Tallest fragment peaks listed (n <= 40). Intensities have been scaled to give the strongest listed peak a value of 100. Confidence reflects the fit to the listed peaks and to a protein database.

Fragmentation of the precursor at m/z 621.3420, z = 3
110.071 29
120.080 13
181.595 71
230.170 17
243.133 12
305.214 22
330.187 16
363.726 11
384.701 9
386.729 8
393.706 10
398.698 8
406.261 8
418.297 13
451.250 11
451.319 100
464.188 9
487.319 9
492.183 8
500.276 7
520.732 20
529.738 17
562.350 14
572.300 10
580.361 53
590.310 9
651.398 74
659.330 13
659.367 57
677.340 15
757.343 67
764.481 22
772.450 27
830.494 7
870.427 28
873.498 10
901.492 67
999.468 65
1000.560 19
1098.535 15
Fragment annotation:
451.319: y1
580.361: y2
651.398: y3
764.481: y4
418.297: b1
757.343: b4
870.427: b5
999.468: b6
1098.535: b7
562.350: y2-H2O
487.319: b2-H3PO4
659.367: b4-H3PO4
772.450: b5-H3PO4
901.492: b6-H3PO4
1000.560: b7-H3PO4
243.133: int LE
305.214: tag ion
Leading candidate: [+304.2071]-IS[+79.9663]GDLEVLAEK[+304.2071]
Probability correct: 99%
PTMs: a TMTpro tag on the N-terminus, phosphorylation on S2 and a TMTpro tag on K11; Elemental formula: C67[13C]14H139N14[15N]4O28P; Calculated mass: 1861.0095 Da; Explained intensity: 66%; Bonds covered: 8 of 10; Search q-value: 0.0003; Order not shown by the fragments: S2-D4

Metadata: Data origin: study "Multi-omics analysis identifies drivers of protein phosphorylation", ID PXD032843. The sample was sourced from Mus musculus. The sample: strain: Collaborative Cross strains (mixed in multiplex); material: heart; treatment: fasted 6 hours; extract: Fe-NTA phosphopeptide enrichment; multiplexed samples: male and female mice of 58 Collaborative Cross strains plus pooled reference. Digest: trypsin. Precursors were fragmented using HCD.